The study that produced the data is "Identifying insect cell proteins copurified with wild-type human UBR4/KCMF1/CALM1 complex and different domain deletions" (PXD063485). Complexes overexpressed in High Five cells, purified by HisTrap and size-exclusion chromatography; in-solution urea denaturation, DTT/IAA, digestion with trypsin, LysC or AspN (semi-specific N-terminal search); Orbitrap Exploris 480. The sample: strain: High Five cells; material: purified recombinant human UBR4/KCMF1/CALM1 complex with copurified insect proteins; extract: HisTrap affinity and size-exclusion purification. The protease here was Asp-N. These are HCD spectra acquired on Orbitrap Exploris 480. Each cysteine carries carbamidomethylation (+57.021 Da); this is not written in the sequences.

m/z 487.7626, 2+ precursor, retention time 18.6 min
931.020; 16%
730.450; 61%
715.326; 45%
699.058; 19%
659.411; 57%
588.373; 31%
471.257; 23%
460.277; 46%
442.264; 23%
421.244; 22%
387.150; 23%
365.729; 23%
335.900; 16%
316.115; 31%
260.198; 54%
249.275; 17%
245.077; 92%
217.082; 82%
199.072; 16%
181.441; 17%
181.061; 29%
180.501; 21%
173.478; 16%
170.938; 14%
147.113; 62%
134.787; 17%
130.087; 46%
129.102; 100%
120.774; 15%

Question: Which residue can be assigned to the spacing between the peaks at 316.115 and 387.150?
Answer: Here the gap is 71.035, a match for alanine (A) with its residue mass of 71.037.

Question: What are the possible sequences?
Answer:
- DEAAKAEIK	99%

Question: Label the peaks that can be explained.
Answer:
| m/z | ion |
|---|---|
| 129.102 | y1-H2O |
| 130.087 | y1-NH3 |
| 147.113 | y1 |
| 217.082 | a2 |
| 245.077 | b2 |
| 260.198 | y2 |
| 316.115 | b3 |
| 365.729 | y7^2 |
| 387.150 | b4 |
| 421.244 | y8-H2O^2 |
| 442.264 | y4-H2O |
| 460.277 | y4 |
| 588.373 | y5 |
| 659.411 | y6 |
| 715.326 | b7 |
| 730.450 | y7 |

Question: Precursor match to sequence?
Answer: Against the calculated m/z of 487.7613, the error is +2.7 ppm.

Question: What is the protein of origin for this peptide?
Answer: non-specific serine/threonine protein kinase (LOC113503039, A0A7E5WIT9), residues 343 to 351.

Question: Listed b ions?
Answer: b2, b3, b4 and b7.